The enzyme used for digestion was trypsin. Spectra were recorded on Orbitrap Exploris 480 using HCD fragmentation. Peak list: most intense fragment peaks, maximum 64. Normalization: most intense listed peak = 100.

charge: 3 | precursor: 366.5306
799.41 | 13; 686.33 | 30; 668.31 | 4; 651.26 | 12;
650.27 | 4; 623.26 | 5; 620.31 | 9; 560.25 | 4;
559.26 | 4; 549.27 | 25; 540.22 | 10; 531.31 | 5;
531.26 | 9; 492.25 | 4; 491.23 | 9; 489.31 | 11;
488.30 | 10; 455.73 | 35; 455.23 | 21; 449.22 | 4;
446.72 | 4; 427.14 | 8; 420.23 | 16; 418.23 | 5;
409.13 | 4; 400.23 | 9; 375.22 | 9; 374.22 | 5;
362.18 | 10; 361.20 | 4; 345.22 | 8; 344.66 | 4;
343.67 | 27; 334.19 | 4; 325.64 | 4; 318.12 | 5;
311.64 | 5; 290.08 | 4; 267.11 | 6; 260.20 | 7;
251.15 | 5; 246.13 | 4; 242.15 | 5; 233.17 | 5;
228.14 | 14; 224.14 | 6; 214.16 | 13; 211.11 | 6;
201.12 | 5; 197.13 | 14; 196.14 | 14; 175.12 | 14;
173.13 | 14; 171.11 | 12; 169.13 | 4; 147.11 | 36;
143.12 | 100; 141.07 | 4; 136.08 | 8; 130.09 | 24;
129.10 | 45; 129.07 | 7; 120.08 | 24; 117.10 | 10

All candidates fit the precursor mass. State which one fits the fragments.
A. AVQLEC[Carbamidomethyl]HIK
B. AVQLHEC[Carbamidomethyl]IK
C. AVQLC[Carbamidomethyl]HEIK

AVQLHEC[Carbamidomethyl]IK, candidate B.

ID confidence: 99%
Fragment annotation: {"y1-H2O": 129.10, "y1-NH3": 130.09, "a2": 143.12, "y1": 147.11, "b2": 171.11, "QL-CO internal": 214.16, "VQ internal": 228.14, "QL internal": 242.15, "LH internal": 251.15, "y2": 260.20, "HE internal": 267.11, "EC[Carbamidomethyl] internal": 290.08, "y5^2": 343.67, "HEC[Carbamidomethyl]-H2O internal": 409.13, "y3": 420.23, "HEC[Carbamidomethyl] internal": 427.14, "y7-H2O^2": 455.23, "y7-NH3^2": 455.73, "y4-H2O": 531.26, "LHEC[Carbamidomethyl] internal": 540.22, "y4": 549.27, "y5": 686.33, "y6": 799.41}